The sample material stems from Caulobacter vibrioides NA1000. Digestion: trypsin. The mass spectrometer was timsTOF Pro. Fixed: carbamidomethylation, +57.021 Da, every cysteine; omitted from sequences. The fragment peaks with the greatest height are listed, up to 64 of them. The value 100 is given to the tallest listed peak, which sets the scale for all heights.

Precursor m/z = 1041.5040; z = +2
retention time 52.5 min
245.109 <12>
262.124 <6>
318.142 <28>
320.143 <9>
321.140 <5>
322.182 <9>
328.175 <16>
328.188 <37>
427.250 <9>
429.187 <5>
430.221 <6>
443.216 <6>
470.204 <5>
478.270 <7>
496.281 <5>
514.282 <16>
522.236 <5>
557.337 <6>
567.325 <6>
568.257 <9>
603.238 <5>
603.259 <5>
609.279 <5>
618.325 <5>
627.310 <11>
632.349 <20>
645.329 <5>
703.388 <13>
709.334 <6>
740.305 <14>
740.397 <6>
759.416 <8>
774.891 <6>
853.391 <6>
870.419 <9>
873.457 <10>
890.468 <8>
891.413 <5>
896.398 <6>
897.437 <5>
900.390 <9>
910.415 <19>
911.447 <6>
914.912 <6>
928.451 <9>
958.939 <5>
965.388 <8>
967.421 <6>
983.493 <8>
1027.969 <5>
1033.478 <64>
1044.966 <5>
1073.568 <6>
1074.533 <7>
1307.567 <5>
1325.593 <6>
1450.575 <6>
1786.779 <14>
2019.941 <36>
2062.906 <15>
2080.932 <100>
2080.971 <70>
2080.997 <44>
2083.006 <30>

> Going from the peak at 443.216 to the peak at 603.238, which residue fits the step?
The peaks are 160.022 apart, matching cysteine (C) with carbamidomethylation with residue mass 160.031.

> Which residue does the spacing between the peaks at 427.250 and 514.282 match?
Here the gap is 87.032, a match for serine (S) with its residue mass of 87.032.

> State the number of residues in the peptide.
19 amino acid residues.

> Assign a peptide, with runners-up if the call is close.
* DLVVSMLNQATGLHCPTPE [99%]

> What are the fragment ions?
  245.109 y2
  328.188 b3
  427.250 b4
  443.216 y4
  496.281 b5-H2O
  514.282 b5
  603.238 y5
  627.310 b6-H2O
  645.329 b6
  740.305 y6
  740.397 b14²⁺
  853.391 y7
  910.415 y8
  983.493 b9-NH3
  1307.567 y12-NH3